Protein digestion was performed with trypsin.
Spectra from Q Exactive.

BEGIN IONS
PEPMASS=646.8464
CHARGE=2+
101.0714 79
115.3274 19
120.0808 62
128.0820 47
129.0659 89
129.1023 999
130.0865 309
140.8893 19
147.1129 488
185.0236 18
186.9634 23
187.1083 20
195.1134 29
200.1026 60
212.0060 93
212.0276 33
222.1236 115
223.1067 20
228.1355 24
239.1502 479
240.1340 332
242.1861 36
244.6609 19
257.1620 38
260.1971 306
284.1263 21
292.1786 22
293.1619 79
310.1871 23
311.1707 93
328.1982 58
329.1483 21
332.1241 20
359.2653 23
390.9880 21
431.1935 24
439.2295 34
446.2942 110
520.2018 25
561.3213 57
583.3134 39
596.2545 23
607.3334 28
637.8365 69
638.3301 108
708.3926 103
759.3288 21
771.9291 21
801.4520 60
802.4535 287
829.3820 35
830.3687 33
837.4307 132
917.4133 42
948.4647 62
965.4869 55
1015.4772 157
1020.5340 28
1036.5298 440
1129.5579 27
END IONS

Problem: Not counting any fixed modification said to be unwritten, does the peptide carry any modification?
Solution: No modifications to list.

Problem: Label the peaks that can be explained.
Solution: 129.1023: y1-H2O | 147.1129: y1 | 239.1502: b2-H2O | 1036.5298: y9 | 240.1340: b2-NH3 | 130.0865: y1-NH3 | 260.1971: y2 | 1015.4772: b9-H2O | 837.4307: y7 | 446.2942: y4 | 638.3301: prec-NH3(2+) | 708.3926: y6 | 311.1707: b3-NH3 | 101.0714: a1 | 637.8365: prec-H2O(2+) | 948.4647: y8-NH3 | 120.0808: imm F | 200.1026: int(AQ) | 328.1982: b3 | 561.3213: y5 | 965.4869: y8 | 257.1620: b2 | 242.1861: y2-H2O | 829.3820: b7-H2O | 439.2295: b4-NH3 | 830.3687: b7-NH3 | 1129.5579: b10-NH3 | 520.2018: int(QEFD) | 310.1871: b3-H2O | 359.2653: y3 | 329.1483: int(AQE) | 187.1083: int(SV)

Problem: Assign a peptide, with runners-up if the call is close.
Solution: {"QKAQEFDSVIK": "almost certain"}

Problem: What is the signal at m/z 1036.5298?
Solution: The signal at m/z 1036.5298 is annotated y9: the last 9 residues (AQEFDSVIK), charge 1+.

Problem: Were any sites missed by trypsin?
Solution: 1, located after K2.

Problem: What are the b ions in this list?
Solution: b2 and b3.

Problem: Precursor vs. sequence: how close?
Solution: The error is +0.8 ppm relative to the theoretical m/z of 646.8459.